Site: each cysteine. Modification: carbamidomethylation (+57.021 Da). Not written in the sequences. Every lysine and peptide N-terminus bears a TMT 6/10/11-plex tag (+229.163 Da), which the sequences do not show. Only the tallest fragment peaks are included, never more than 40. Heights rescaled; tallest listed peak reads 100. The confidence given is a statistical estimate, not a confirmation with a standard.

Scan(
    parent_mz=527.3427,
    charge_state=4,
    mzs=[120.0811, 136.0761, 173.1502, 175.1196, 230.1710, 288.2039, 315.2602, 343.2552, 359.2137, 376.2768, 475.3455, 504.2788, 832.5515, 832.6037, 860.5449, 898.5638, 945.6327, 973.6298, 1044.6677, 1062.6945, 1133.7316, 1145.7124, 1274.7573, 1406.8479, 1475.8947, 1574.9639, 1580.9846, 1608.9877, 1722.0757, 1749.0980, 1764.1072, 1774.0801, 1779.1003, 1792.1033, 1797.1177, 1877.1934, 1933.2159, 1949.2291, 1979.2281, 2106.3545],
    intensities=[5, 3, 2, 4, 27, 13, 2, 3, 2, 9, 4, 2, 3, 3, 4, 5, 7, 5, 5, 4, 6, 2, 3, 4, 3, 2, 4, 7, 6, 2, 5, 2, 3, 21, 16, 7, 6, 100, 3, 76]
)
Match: IKCLATEKVK (high)
Theoretical neutral mass: 2105.3418 Da
Error: -0.0 ppm
Explained intensity: 44%
Cleavages seen: 9 of 9
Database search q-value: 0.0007
Protein: Ubiquitin carboxyl-terminal hydrolase 5 (USP5, P45974)
Protein's organism: Homo sapiens
What each peak is:
- intact tag, 230.1710
- a1, 315.2602
- b1, 343.2552
- y1, 376.2768
- y2, 475.3455
- a3, 832.5515
- y3, 832.6037
- b3, 860.5449
- a4, 945.6327
- b4, 973.6298
- b5, 1044.6677
- y5, 1062.6945
- y6, 1133.7316
- b6, 1145.7124
- b7, 1274.7573
- y8, 1406.8479
- y9, 1764.1072
- precursor, 2106.3545

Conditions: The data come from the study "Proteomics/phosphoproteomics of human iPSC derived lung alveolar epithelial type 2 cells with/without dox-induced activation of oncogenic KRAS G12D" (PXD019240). The analysed material came from Homo sapiens. Experimental condition: strain: iPSC line with NKX2-1 GFP and SFTPC tdTomato reporters; material: iPSC-derived alveolar epithelial type 2 cells; genotype: doxycycline-inducible KRAS G12D in AAVS1; extract: whole proteome; tmt mix: doxycycline vs vehicle. The peptides result from digestion with trypsin. The instrument used was Q Exactive HF-X. Charge deconvolution was applied to those fragments whose charge was readable.